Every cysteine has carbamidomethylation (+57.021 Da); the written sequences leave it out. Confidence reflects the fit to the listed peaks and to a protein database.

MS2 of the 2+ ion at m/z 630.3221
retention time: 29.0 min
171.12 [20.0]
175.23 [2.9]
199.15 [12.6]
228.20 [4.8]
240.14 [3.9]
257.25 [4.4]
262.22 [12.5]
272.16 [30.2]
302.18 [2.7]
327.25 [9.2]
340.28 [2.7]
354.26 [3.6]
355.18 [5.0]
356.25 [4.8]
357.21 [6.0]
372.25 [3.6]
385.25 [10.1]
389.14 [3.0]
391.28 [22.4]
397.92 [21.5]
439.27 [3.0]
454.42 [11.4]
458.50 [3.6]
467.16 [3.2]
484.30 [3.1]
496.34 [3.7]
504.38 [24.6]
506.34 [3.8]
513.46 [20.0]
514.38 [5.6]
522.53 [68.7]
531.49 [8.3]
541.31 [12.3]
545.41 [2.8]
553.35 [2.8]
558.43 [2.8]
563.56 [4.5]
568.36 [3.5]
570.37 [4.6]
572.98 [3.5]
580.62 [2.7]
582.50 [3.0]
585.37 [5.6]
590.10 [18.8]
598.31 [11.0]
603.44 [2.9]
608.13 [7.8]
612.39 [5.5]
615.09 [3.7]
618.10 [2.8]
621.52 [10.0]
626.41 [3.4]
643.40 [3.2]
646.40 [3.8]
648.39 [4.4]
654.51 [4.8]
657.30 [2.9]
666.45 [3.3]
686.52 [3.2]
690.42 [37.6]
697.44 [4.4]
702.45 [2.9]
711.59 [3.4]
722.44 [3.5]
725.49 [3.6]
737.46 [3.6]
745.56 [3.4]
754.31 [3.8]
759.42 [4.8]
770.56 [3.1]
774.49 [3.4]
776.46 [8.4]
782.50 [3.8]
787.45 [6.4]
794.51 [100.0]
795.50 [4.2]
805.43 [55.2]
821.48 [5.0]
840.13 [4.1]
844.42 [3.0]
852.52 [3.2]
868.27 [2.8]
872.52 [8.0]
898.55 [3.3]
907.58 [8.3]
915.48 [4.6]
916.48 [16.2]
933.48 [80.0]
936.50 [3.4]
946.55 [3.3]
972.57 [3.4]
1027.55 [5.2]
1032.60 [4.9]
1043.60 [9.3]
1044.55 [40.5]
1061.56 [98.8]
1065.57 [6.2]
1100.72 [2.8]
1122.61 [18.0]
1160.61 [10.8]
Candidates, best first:
#1 VVQQDWIESR 99%
Modifications: none
Molecular formula: C55H86N16O18
Matched intensity: 52%
Bond coverage: 9 of 9
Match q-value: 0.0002
Observed mass: 1258.630 Da
Residues the ladder does not order: none
Annotation: {"171.12": "a2", "175.23": "y1", "199.15": "b2", "262.22": "y2", "327.25": "b3", "391.28": "y3", "504.38": "y4", "522.53": "y8-H2O 2+", "531.49": "y8 2+", "553.35": "b5-NH3", "570.37": "b5", "621.52": "precursor-H2O 2+", "690.42": "y5", "787.45": "y6-H2O", "805.43": "y6", "852.52": "b7-NH3", "915.48": "y7-H2O", "916.48": "y7-NH3", "933.48": "y7", "1043.60": "y8-H2O", "1044.55": "y8-NH3", "1061.56": "y8", "1160.61": "y9"}

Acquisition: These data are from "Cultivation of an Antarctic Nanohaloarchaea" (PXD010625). The sample: run type: fraction series; organism: Candidatus Nanohaloarchaeum antarcticus with Halorubrum lacusprofundi (enrichment co-culture); material: cells (whole cell protein extract); extract: SDS-PAGE gel slice, in-gel trypsin digest; fraction: gel slice 95-175 kDa. The digesting enzyme was trypsin. Tandem mass spectra were obtained on Orbitrap Fusion Lumos. The fragment scans are low resolution (about ±0.5 m/z).